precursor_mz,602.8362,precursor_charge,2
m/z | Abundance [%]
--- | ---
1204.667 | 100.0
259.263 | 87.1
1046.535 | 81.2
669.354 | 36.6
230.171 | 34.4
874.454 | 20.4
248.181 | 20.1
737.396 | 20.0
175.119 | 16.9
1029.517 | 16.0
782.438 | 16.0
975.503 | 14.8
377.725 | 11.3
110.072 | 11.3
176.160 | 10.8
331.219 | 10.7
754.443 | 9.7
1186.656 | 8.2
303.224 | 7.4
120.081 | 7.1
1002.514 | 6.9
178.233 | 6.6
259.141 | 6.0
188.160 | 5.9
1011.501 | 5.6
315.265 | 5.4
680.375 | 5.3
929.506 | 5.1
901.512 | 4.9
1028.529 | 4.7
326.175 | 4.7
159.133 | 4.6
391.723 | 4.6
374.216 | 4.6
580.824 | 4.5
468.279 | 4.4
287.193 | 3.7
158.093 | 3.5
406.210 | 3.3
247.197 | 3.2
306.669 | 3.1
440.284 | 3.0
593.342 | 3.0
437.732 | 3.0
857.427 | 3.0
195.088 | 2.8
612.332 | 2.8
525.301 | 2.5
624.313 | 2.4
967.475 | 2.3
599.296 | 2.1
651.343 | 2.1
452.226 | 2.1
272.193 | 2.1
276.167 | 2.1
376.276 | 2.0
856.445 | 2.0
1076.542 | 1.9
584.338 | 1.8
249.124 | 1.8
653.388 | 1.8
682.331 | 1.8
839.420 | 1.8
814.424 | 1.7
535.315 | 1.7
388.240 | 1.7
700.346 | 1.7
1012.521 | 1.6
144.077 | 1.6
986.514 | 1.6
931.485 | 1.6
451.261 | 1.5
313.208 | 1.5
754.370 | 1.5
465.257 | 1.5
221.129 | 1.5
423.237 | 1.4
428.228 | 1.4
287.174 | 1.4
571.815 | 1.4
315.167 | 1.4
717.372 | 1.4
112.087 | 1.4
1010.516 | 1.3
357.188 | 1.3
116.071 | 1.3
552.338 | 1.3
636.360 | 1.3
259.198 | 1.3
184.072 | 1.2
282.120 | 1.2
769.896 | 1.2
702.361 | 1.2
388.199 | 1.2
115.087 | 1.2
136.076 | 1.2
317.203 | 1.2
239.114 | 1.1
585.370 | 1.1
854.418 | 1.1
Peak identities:
- y(1), 175.119
- y(2), 276.167
- y(3), 423.237
- y(5), 593.342
- y(6), 680.375
- y(7), 737.396
- y(8), 874.454
- y(8)²⁺, 437.732
- b(1), 331.219
- b(2), 468.279
- b(3), 525.301
- b(4), 612.332
- b(4)²⁺, 306.669
- b(5), 669.354
- b(6), 782.438
- b(6)²⁺, 391.723
- b(7), 929.506
- b(7)²⁺, 465.257
- y(1)-NH3, 158.093
- y(2)-NH3, 259.141
- y(3)-NH3, 406.210
- y(8)-H2O, 856.445
- y(8)-NH3, 857.427
- b(5)-H2O, 651.343
- b(5)-H2O²⁺, 326.175
- a(1), 303.224
- a(2), 440.284
- a(4), 584.338
- a(6), 754.443
- a(7), 901.512
- p, 1204.667
- int. HGS, 282.120
- int. GSGL, 315.167
- imm(H), 110.072
- imm(R-NH3), 112.087
- imm(F), 120.081
- tag ion, 230.171
Rank 1: [TMT6plex]-THGSGLFTR, probability 0.99
Modifications: a TMT 6/10/11-plex tag on the N-terminus | Elemental formula: C50[13C]4H86N15[15N]O15 | Theoretical neutral mass: 1203.6563 Da | Intensity explained: 50% | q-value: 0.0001 | Source protein: Polyribonucleotide nucleotidyltransferase (pnp, P50849) | Residues: 338-346 | Taxon: Bacillus subtilis | Order not fixed by the main ion series: none

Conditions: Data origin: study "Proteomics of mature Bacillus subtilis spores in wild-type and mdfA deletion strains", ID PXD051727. organism=Bacillus subtilis PY79. Experimental condition: strain: PY79; material: mature spores; extract: high pH reversed-phase peptide fraction; fraction: 6. The protease used was trypsin. The instrument in this experiment was Orbitrap Fusion.